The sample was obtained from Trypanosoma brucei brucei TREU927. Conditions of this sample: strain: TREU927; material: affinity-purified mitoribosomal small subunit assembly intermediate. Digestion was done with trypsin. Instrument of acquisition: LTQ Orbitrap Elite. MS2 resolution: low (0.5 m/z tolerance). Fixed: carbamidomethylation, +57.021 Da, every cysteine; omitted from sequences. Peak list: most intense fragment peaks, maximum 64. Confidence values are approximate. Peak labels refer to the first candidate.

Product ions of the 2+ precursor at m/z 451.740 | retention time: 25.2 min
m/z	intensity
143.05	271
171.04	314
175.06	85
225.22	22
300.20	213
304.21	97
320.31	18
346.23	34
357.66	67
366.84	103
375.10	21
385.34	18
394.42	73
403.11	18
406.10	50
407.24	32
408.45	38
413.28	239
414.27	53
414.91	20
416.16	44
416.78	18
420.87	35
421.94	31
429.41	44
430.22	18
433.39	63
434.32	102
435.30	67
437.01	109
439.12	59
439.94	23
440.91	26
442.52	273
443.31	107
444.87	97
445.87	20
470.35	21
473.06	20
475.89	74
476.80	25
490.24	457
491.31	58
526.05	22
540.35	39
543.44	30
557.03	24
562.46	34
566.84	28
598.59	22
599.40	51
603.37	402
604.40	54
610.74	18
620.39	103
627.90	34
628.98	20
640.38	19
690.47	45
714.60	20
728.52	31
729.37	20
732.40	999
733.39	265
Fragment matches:
* 175.06 = y1
* 304.21 = y2
* 490.24 = y3
* 603.37 = y4
* 732.40 = y5
* 366.84 = y5++
* 171.04 = b2
* 300.20 = b3
* 413.28 = b4
* 599.40 = b5
* 728.52 = b6
* 143.05 = a2
* 442.52 = precursor-H2O++
* 414.27 = b4 13C
* 491.31 = y3 13C
* 604.40 = y4 13C
* 733.39 = y5 13C
Suggested sequence: AVELWER
Confidence in the match: almost certain
PTMs: none
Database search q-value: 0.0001
From protein: Treble clef zinc finger domain-containing protein (TB927.1.1730, Q4GZ46)
Residues: 323-329
Taxon: Trypanosoma brucei
Neutral mass: 901.465 Da